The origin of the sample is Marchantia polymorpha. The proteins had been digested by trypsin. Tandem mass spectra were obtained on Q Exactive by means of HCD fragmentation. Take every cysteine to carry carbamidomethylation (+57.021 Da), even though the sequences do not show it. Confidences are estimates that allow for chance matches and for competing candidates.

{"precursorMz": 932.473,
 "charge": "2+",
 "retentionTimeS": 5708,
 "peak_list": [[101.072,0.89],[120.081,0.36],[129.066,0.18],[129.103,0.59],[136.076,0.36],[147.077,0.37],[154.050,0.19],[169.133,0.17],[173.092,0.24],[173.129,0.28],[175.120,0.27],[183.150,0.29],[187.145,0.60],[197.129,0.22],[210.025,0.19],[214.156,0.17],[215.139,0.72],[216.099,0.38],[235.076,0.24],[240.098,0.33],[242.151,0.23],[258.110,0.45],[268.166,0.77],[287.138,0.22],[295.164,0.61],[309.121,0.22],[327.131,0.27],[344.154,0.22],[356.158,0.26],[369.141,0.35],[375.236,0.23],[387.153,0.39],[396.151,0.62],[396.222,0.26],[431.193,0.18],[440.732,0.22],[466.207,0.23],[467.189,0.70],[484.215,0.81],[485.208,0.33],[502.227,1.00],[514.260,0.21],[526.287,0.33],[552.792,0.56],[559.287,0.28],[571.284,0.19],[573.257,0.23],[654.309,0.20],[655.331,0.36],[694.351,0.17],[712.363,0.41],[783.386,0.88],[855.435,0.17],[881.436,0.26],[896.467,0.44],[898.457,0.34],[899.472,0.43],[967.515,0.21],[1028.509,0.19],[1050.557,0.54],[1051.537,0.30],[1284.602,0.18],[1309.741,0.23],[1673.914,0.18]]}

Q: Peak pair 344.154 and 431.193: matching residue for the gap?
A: Spacing 87.039 -> serine (S), residue mass 87.032.

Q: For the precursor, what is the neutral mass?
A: Multiplying (m/z − 1.00728) by 2 gives a neutral mass of 1862.931 Da.

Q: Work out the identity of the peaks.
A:
y2+ +IY 295.164
b2+ +QS 216.099
b3+ +Q 344.154
b4+ +S 431.193
b5+ +A 502.227
b7+ +PL 712.363
b9+ +SV 898.457
b12+ +EEQ 1284.602
b3-NH3+ 327.131
b5-H2O+ 484.215
b5-NH3+ 485.208
b7-H2O+ 694.351
b9-NH3+ 881.436
a1+ 101.072
internal EEQ-H2O 369.141
internal EEQ 387.153
internal PLSVE 526.287
internal PLSVEE 655.331
immonium Y 136.076

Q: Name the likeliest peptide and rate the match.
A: QSQSAPLSVEEQIATIY
How sure: 99%

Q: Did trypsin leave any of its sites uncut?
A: The peptide contains none.